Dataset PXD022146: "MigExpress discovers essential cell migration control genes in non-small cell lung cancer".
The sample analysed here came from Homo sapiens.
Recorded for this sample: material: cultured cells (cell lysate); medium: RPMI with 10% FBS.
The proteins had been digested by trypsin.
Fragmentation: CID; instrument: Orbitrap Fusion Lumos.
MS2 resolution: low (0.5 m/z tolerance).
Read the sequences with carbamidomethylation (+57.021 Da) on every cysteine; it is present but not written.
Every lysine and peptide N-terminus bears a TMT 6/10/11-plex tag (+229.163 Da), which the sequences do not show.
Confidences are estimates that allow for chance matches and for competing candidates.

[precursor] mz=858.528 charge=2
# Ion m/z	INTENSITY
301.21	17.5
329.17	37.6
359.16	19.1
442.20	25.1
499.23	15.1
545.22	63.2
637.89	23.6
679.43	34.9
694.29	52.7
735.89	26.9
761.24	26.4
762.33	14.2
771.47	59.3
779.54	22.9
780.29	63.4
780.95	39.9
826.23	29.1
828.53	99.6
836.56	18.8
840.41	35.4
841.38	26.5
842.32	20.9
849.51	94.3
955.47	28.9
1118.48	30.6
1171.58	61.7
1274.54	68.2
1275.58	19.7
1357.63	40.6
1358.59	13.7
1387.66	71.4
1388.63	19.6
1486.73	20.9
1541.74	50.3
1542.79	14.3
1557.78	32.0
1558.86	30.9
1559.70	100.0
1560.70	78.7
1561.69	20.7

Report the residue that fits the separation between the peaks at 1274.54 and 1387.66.
The residue matching the gap of 113.12 is leucine or isoleucine (L/I), residue mass 113.08.

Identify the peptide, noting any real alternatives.
1. VIGVKSEGEIAR - confident, 99%

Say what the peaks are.
- a(1), 301.21
- b(1), 329.17
- y(3), 359.16
- b(2), 442.20
- b(3), 499.23
- y(5), 545.22
- y(10)^2, 637.89
- b(9)^2, 679.43
- y(11)^2, 694.29
- b(10)^2, 735.89
- y(7), 761.24
- y(7) M+1, 762.33
- b(11)^2, 771.47
- parent-18^2, 849.51
- b(5), 955.47
- y(8), 1118.48
- b(7), 1171.58
- y(10), 1274.54
- y(10) M+1, 1275.58
- b(9), 1357.63
- b(9) M+1, 1358.59
- y(11), 1387.66
- y(11) M+1, 1388.63
- b(11), 1541.74
- b(11) M+1, 1542.79

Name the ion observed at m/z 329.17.
Peak at m/z 329.17, assigned b(1): the first residue (V), charge 1+.

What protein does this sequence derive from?
Rab GDP dissociation inhibitor beta (GDI2, P50395), residues 265 to 276.